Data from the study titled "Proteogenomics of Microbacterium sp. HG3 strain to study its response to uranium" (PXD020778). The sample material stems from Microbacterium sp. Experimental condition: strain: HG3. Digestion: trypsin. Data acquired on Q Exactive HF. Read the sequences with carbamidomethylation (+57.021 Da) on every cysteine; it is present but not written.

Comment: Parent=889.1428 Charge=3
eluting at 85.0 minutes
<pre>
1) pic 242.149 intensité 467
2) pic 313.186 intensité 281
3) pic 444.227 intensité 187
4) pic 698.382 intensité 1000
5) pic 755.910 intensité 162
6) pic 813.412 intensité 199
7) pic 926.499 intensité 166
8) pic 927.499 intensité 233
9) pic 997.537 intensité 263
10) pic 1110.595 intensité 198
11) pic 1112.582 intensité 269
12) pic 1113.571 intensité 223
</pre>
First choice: KAQSAGSSPLGGAPAFQLAIDPESLPR
Match confidence: high
Modified residues: none | Molecular formula: C117H189N33O38 | Error: +7.3 ppm | Intensity explained: 82% | Backbone bonds with an ion: 7 of 26
Ion assignments:
| m/z | ion |
|---|---|
| 698.382 | y6 |
| 813.412 | y7 |
| 926.499 | y8 |
| 997.537 | y9 |
| 1110.595 | y10 |
| 927.499 | b10 |
| 1112.582 | b13 |
| 242.149 | internal QL |
| 444.227 | internal PAFQ |